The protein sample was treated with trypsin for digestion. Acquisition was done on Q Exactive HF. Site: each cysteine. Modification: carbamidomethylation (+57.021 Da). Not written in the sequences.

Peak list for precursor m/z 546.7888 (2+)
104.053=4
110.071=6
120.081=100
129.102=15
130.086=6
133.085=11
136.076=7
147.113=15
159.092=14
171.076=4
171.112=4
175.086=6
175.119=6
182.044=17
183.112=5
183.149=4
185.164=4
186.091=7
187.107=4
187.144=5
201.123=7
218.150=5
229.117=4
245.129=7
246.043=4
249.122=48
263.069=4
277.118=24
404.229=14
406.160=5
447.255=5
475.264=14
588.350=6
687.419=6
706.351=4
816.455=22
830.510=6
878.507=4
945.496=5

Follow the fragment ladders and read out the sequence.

Neutral mass 1091.563 Da (precursor m/z 546.7888, 2+).

y series, read from the C-terminus, beginning at water plus a proton (19.018):
y1 147.113: +128.095 = K
y2 218.150: +71.037 = A
y3 404.229: +186.079 = W
y4 475.264: +71.035 = A
y5 588.350: +113.086 = L/I
y6 687.419: +99.069 = V
y7 816.455: +129.036 = E
y8 945.496: +129.041 = E
From the end of the y ladder to the whole peptide (MH+): 147.07 = F

b ladder (N-terminus first), start = proton (1.007):
b2 277.118: +276.111 = tentatively E + F, order unknown
b3 406.160: +129.042 = E

Assigned peptide FEEVLAWAK, theoretical mass 1091.565 Da. The steps do not tell L from I, so the letters chosen there are not shown by the ladders.

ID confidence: 0.99
Fragment ions:
* 120.08 = immonium F
* 249.12 = a2
* 277.12 = b2
* 816.46 = y7
* 147.11 = y1
* 129.10 = y1-H2O
* 404.23 = y3
* 475.26 = y4
* 159.09 = immonium W
* 201.12 = y2-NH3
* 588.35 = y5
* 687.42 = y6
* 130.09 = y1-NH3
* 218.15 = y2
* 945.50 = y8
* 406.16 = b3
* 229.12 = int(EV)